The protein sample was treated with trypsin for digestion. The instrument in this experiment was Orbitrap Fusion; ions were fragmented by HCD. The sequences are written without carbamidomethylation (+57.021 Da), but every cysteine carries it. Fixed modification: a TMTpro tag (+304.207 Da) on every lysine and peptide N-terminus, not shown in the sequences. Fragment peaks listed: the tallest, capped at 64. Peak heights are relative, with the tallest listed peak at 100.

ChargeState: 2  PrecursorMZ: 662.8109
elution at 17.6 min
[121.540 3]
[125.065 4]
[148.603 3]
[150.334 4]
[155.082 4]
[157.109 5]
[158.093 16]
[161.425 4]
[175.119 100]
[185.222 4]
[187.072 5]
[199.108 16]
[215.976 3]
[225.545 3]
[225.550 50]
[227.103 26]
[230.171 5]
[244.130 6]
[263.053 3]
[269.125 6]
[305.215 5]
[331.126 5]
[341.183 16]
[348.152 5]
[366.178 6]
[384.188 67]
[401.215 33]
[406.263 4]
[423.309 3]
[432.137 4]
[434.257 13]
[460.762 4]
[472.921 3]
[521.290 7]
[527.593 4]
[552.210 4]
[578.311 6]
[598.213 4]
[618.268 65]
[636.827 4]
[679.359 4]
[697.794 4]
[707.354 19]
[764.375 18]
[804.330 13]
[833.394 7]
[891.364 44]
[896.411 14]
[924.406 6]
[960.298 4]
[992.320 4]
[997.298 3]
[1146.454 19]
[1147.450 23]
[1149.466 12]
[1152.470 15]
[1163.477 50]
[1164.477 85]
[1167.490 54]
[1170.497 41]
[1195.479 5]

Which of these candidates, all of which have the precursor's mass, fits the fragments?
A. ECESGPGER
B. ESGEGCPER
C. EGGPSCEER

Choice B (ESGEGCPER).

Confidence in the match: firm
Labelled peaks: 157.109 (y1-H2O); 158.093 (y1-NH3); 175.119 (y1); 187.072 (int(GE)); 199.108 (int(PE-CO)); 227.103 (int(PE)); 305.215 (whole tag); 331.126 (int(SGEG)); 384.188 (y3-NH3); 401.215 (y3); 406.263 (a1); 434.257 (b1); 521.290 (b2); 578.311 (b3); 618.268 (y5); 679.359 (a4); 707.354 (b4); 764.375 (b5); 804.330 (y7); 891.364 (y8); 896.411 (a6); 924.406 (b6)